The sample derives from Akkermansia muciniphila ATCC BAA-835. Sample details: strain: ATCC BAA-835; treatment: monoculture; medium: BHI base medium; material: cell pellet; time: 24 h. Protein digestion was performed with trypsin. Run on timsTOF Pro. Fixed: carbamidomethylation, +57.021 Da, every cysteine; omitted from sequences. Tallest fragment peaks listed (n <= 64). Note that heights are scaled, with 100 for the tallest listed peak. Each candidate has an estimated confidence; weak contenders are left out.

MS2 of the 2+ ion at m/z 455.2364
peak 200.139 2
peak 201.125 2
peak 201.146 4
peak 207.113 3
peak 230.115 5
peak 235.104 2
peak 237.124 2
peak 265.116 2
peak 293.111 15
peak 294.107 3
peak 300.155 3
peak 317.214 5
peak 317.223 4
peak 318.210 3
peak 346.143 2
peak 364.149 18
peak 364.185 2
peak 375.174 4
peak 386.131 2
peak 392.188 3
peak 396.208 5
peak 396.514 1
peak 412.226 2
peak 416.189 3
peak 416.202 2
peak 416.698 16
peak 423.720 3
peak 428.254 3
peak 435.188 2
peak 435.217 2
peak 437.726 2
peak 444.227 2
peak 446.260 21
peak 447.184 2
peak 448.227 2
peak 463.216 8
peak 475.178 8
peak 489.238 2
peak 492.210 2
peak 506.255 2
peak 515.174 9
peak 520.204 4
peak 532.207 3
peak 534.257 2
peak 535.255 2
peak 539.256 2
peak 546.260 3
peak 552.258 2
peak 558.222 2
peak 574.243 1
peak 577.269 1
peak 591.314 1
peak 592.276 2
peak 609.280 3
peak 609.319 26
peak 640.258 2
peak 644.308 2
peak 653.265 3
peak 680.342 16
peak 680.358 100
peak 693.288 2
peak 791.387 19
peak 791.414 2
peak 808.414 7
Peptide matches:
1. TQAYEVAK	high, 99%
Monoisotopic mass: 908.4603 Da | Error: -2.3 ppm | Matched intensity: 61% | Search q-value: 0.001 | Species: Akkermansia muciniphila | Cleavage: one end was not made by the enzyme | Order taken from the database: V6-K8
Annotated peaks: {"200.139": "y2-H2O", "201.125": "y2-NH3", "230.115": "b2", "265.116": "internal-YE-CO", "293.111": "internal-YE", "300.155": "internal-EVA", "317.214": "y3", "364.149": "internal-AYE", "428.254": "y4-H2O", "446.260": "y4", "447.184": "b4-NH3", "463.216": "internal-AYEV", "591.314": "y5-H2O", "609.319": "y5", "680.358": "y6", "791.387": "y7-NH3", "808.414": "y7"}